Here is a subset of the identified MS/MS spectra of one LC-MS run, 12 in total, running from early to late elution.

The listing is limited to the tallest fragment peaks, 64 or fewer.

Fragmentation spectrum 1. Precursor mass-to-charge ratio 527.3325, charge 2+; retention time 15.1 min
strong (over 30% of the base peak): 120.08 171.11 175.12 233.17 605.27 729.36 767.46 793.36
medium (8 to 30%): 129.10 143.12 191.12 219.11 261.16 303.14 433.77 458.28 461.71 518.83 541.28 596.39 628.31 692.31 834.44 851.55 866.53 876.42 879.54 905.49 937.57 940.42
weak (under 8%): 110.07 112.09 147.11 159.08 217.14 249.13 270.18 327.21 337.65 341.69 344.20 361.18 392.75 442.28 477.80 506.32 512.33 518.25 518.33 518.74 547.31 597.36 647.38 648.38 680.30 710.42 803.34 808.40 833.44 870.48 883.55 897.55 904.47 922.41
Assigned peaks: 175.12 y1 +R | 458.28 y4 +PSV | 392.75 y7 2+ +GLR | 883.55 y8 +V | 442.28 y8 2+ | 477.80 y9 2+ +A | 171.11 b2 +VA | 270.18 b3 +V | 327.21 b4 +G | 596.39 b6 +LR | 879.54 b9 +PSV | 767.46 y7-NH3 | 866.53 y8-NH3 | 433.77 y8-NH3 2+ | 937.57 y9-NH3 | 143.12 a2 | 851.55 a9 | 518.33 precursor-H2O 2+ | 112.09 Imm-R-NH3
Candidate peptides:
  VAVGLRPSVR (very strong)
Looks chimeric with: IFTSPM(+15.99)GER, 2+, precursor 527.26. Ions: 261.16 b2 | 361.18 y3 | 605.27 y5 | 692.31 y6 | 793.36 y7 | 940.42 y8

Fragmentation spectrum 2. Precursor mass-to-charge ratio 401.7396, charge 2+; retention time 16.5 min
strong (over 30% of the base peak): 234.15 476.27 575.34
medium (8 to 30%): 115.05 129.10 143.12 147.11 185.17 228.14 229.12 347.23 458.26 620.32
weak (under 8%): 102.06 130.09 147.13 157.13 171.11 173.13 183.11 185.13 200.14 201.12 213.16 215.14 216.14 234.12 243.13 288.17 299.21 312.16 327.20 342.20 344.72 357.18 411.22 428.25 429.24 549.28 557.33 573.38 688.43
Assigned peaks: 147.11 y1 +K | 234.15 y2 +S | 347.23 y3 +I | 476.27 y4 +E | 575.34 y5 +V | 288.17 y5 2+ | 688.43 y6 +I | 344.72 y6 2+ | 115.05 b2 +GG | 228.14 b3 +I | 327.20 b4 +V | 129.10 y1-H2O | 130.09 y1-NH3 | 216.14 y2-H2O | 458.26 y4-H2O | 557.33 y5-H2O | 200.14 a3 | 299.21 a4 | 143.12 int GI-CO | 171.11 int GI | 173.13 int IS-CO | 183.11 int IS-H2O | 185.17 int IV-CO | 201.12 int IS | 213.16 int IV | 215.14 int EI-CO | 229.12 int VE | 243.13 int EI | 342.20 int IVE | 429.24 int VEIS | 102.06 Imm-E
Candidate peptides:
  GGIVEISK (very strong)

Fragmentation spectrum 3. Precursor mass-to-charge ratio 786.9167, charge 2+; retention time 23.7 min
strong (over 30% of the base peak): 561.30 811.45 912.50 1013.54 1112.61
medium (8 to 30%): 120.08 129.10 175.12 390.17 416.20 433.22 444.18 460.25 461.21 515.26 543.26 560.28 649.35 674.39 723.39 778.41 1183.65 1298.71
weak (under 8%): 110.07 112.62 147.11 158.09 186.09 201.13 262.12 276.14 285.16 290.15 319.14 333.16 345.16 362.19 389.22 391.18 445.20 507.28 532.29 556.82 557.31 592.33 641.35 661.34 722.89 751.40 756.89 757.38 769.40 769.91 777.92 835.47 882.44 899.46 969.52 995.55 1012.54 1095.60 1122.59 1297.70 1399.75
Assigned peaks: 175.12 y1 +R | 290.15 y2 +D | 389.22 y3 +V | 460.25 y4 +A | 561.30 y5 +T | 674.39 y6 +I | 811.45 y7 +H | 912.50 y8 +T | 1013.54 y9 +T | 507.28 y9 2+ | 1112.61 y10 +V | 556.82 y10 2+ | 1183.65 y11 +A | 592.33 y11 2+ | 1297.70 y12 +N | 649.35 y12 2+ | 722.89 y13 2+ +F | 751.40 y14 2+ +G | 276.14 b3 +AGF | 390.17 b4 +N | 461.21 b5 +A | 560.28 b6 +V | 661.34 b7 +T | 899.46 b9 +TH | 1012.54 b10 +I | 158.09 y1-NH3 | 995.55 y9-H2O | 1095.60 y10-NH3 | 444.18 b5-NH3 | 543.26 b6-NH3 | 362.19 a4 | 433.22 a5 | 532.29 a6 | 777.92 precursor-H2O 2+ | 778.41 precursor-NH3 2+ | 186.09 int NA | 201.13 int VT | 262.12 int FN | 285.16 int NAV | 319.14 int GFN | 333.16 int FNA | 110.07 Imm-H | 120.08 Imm-F | 557.31 y10 2+ isotope | 723.39 y13 2+ isotope | 1298.71 y12 isotope
Candidate peptides:
  AGFNAVTTHITAVDR (very strong)

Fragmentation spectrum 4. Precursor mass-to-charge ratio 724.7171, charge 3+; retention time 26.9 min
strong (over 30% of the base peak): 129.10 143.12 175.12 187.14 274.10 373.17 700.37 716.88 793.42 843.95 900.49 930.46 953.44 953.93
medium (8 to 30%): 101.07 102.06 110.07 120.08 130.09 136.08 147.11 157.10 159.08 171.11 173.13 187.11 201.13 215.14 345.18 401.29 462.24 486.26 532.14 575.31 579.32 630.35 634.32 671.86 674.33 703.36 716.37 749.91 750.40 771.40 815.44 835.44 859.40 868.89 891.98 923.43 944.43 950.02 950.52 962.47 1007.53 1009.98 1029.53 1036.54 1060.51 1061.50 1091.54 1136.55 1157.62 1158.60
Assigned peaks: 175.12 y1 +R | 401.29 y3 +LL | 630.35 y5 +ND | 815.44 y7 +NA | 930.46 y8 +D | 1029.53 y9 +V | 1157.62 y10 +K | 579.32 y10 2+ | 671.86 y12 2+ +GQ | 700.37 y13 2+ +G | 749.91 y14 2+ +V | 793.42 y15 2+ +S | 843.95 y16 2+ +T | 900.49 y17 2+ +I | 950.02 y18 2+ +V | 1007.53 y19 2+ +D | 159.08 b2 +TG | 274.10 b3 +D | 373.17 b4 +V | 486.26 b5 +I | 674.33 b7 +TS | 835.44 y16-NH3 2+ | 891.98 y17-NH3 2+ | 345.18 a4 | 129.10 int VG-CO | 157.10 int VG | 187.11 int SV | 187.14 int IT-CO | 215.14 int IT | 101.07 Imm-Q | 950.52 y18 2+ isotope
Candidate peptides:
  TGDVITSVGGQKVDNANDLLR (very strong)

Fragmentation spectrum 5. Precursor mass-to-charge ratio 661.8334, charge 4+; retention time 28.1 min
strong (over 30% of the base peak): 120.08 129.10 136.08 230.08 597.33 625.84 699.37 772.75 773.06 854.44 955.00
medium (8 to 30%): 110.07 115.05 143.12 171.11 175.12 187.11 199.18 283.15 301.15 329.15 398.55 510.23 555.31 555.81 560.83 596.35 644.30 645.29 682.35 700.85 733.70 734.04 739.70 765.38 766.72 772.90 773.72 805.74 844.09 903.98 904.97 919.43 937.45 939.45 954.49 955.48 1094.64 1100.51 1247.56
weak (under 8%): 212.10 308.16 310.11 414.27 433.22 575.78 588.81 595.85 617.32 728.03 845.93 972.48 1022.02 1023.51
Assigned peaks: 175.12 y1 +R | 597.33 y10 2+ | 398.55 y10 3+ | 625.84 y11 2+ +G | 699.37 y12 2+ +F | 772.90 y13 2+ +F | 854.44 y14 2+ +Y | 903.98 y15 2+ +V | 954.49 y16 2+ +T | 682.35 y17 3+ +H | 739.70 y19 3+ +GD | 805.74 y21 3+ +VV | 844.09 y22 3+ +D | 115.05 b2 +GG | 230.08 b3 +D | 329.15 b4 +V | 937.45 b10 | 1100.51 b11 +Y | 588.81 y10-NH3 2+ | 617.32 y11-NH3 2+ | 845.93 y14-NH3 2+ | 919.43 b10-H2O | 301.15 a4 | 212.10 int GPG | 310.11 int GDH | 110.07 Imm-H | 120.08 Imm-F | 136.08 Imm-Y | 955.00 y16 2+ isotope
Candidate peptides:
  GGDVVGDHTVYFFGPGERIEVTHR (very strong)

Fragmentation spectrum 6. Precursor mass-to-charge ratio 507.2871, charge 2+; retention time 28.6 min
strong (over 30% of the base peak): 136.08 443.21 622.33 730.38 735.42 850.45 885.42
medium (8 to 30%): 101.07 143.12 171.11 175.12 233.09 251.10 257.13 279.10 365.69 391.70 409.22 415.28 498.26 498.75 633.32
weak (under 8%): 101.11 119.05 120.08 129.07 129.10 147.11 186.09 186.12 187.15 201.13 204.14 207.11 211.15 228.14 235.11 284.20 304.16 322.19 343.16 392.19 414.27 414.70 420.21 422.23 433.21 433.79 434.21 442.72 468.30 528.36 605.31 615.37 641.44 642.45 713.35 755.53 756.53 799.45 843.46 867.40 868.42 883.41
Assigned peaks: 175.12 y1 +R | 304.16 y2 +E | 433.21 y3 +E | 633.32 y5 +SL | 730.38 y6 +P | 365.69 y6 2+ | 843.46 y7 +L | 422.23 y7 2+ | 171.11 b2 +GL | 284.20 b3 +L | 713.35 y6-NH3 | 143.12 a2
Candidate peptides:
  GLLPSLEER (very strong)
Looks chimeric with: YDLNVSFR, 2+, precursor 507.26. Ions: 279.10 b2 | 322.19 y2 | 409.22 y3 | 622.33 y5 | 735.42 y6 | 850.45 y7

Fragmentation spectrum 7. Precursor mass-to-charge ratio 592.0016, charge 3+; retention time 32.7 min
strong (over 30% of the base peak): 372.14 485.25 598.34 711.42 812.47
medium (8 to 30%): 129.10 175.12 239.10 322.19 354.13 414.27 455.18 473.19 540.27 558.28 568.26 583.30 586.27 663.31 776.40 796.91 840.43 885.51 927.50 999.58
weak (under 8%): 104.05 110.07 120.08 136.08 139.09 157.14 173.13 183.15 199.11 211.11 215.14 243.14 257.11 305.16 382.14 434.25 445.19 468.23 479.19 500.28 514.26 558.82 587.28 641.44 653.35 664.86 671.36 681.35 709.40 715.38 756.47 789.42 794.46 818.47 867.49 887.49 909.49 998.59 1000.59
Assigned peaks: 414.27 y4 | 641.44 y6 +VK | 756.47 y7 +D | 885.51 y8 +E | 998.59 y9 +I | 382.14 b3 +HED | 479.19 b4 +P | 663.31 b6 +LA | 776.40 b7 +I | 129.10 y1-H2O | 867.49 y8-H2O | 434.25 y8-H2O 2+ | 558.28 b10-H2O 2+ | 110.07 Imm-H
Candidate peptides:
  HEDPLAIIEDVKPGLK (strong)

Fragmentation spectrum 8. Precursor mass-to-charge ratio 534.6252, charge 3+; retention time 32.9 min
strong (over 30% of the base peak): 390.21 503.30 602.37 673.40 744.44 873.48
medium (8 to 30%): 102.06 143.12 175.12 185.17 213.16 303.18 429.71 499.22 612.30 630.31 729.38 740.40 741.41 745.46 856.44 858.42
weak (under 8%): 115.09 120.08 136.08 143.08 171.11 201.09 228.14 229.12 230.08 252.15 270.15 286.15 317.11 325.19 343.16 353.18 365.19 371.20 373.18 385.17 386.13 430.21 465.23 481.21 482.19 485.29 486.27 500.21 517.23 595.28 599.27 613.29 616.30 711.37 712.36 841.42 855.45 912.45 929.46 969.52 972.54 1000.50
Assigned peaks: 175.12 y1 +R | 303.18 y2 +Q | 390.21 y3 +S | 503.30 y4 +L | 252.15 y4 2+ | 602.37 y5 +V | 673.40 y6 +A | 744.44 y7 +A | 873.48 y8 +E | 228.14 b2 +IN | 343.16 b3 +D | 517.23 b5 +SS | 630.31 b6 +L | 729.38 b7 +V | 858.42 b8 +E | 929.46 b9 +A | 1000.50 b10 +A | 286.15 y2-NH3 | 373.18 y3-NH3 | 485.29 y4-H2O | 486.27 y4-NH3 | 499.22 b5-H2O | 500.21 b5-NH3 | 612.30 b6-H2O | 613.29 b6-NH3 | 711.37 b7-H2O | 712.36 b7-NH3 | 115.09 int AA-CO | 143.08 int AA | 143.12 int AV-CO | 171.11 int AV | 185.17 int LV-CO | 201.09 int EA | 213.16 int LV | 229.12 int VE | 230.08 int ND | 317.11 int NDS | 102.06 Imm-E
Candidate peptides:
  INDSSLVEAAVLSQR (very strong)

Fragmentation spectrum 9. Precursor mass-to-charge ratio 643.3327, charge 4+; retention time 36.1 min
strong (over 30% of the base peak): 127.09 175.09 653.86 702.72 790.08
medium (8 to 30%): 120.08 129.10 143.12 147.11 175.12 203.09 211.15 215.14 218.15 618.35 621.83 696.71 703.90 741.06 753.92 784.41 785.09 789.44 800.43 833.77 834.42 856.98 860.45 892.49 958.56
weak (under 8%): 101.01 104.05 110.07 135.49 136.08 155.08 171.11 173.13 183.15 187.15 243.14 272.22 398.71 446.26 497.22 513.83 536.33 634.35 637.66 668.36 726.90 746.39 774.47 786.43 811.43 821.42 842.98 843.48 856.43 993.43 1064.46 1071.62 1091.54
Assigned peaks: 175.12 y1 +R | 618.35 y10 2+ | 653.86 y11 2+ +A | 753.92 y13 2+ +TV | 789.44 y14 2+ +A | 702.72 y18 3+ | 741.06 y19 3+ +D | 790.08 y20 3+ +F | 833.77 y21 3+ +M | 203.09 b2 +AM | 993.43 b8 | 497.22 b8 2+ | 1064.46 b9 +A | 175.09 a2 | 143.12 int VA-CO | 171.11 int VA | 104.05 Imm-M | 110.07 Imm-H | 120.08 Imm-F
Candidate peptides:
  AMFDERGWATVAALQLRNPMHR (strong)

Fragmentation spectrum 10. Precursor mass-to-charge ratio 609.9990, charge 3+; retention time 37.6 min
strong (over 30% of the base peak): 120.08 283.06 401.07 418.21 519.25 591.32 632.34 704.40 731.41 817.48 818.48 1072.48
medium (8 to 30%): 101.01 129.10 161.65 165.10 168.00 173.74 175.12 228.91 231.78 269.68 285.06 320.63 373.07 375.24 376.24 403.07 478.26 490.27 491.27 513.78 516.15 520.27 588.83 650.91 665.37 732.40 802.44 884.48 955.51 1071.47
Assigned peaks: 175.12 y1 +R | 418.21 y4 +GEG | 519.25 y5 +T | 632.34 y6 +L | 731.41 y7 +V | 802.44 y8 +A | 884.48 b9 | 955.51 b10 +A
Candidate peptides:
  LPTTTAGLEAAAVLTGEGR (strong)

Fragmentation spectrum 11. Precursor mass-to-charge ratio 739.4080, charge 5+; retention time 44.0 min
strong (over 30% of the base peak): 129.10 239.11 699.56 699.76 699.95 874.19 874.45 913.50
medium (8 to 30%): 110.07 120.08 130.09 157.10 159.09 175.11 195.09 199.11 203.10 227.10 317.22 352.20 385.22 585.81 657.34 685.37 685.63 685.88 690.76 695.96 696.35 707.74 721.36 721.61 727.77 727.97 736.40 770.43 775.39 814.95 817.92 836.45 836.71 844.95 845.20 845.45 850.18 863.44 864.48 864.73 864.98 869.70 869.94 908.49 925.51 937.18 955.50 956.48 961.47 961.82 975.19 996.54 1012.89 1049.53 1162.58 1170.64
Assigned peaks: 317.22 y3 +LGK | 385.22 y7 2+ | 925.51 y9 +GV | 996.54 y10 +A | 707.74 y20 3+ | 913.50 y25 3+ | 937.18 y26 3+ +A | 975.19 y27 3+ +N | 1012.89 y28 3+ +L | 239.11 b2 +TH | 352.20 b3 +L | 657.34 b6 +SFA | 770.43 b7 +L | 955.50 b9 +NA | 129.10 y1-H2O | 130.09 y1-NH3 | 908.49 y9-NH3 | 110.07 Imm-H | 120.08 Imm-F | 159.09 Imm-W
Candidate peptides:
  THLSFALNAPNYKDFGVRPLIGWVAGVHLSDLGK (strong)

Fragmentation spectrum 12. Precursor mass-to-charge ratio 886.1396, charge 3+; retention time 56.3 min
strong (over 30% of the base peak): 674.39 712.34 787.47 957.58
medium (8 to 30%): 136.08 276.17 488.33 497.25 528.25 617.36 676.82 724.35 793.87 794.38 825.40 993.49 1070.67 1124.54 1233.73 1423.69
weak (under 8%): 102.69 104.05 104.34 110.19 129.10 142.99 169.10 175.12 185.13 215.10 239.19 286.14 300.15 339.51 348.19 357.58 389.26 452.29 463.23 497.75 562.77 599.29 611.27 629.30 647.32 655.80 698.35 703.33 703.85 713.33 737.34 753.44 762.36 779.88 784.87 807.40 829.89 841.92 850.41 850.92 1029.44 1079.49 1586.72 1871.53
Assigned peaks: 175.12 y1 +R | 276.17 y2 +T | 389.26 y3 +L | 488.33 y4 +V | 617.36 y5 +E | 674.39 y6 +G | 787.47 y7 +L | 957.58 y9 +AV | 1070.67 y10 +L | 1233.73 y11 +Y | 611.27 b6 | 724.35 b7 +I | 825.40 b8 +T | 993.49 b10 +PA | 497.25 b10 2+ | 1124.54 b11 +M | 562.77 b11 2+ | 676.82 b13 2+ +LD | 1423.69 b14 +A | 712.34 b14 2+ | 1586.72 b15 +Y | 793.87 b15 2+ | 850.41 b16 2+ +L | 807.40 b8-H2O | 703.33 b14-H2O 2+ | 784.87 b15-H2O 2+ | 169.10 int PA | 185.13 int LA | 286.14 int GDI | 348.19 int AYL | 599.29 int PAMLDA | 104.05 Imm-M | 136.08 Imm-Y | 794.38 b15 2+ isotope
Candidate peptides:
  IGHMGDITPAMLDAYLAVLGEVLTR (very strong)

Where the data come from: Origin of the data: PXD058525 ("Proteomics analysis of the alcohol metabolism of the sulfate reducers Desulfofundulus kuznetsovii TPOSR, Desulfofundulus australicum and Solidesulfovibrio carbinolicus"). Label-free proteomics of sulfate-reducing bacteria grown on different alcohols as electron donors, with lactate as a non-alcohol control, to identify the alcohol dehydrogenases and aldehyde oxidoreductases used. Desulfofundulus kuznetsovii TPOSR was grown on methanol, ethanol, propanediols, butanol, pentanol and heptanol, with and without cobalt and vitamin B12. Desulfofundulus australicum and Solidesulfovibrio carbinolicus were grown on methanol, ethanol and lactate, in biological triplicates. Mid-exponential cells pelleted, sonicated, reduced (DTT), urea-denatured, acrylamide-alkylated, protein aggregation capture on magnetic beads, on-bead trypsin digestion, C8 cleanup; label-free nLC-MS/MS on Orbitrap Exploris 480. The sample: material: cells; genotype: wild type; treatment: electron donor: methanol; dose: 20 mM; medium: sulfate basal medium with cobalt and vitamin B12; time: mid-exponential phase. The peptides result from digestion with trypsin. The measurements used Orbitrap Exploris 480 as the mass spectrometer and HCD for fragmentation.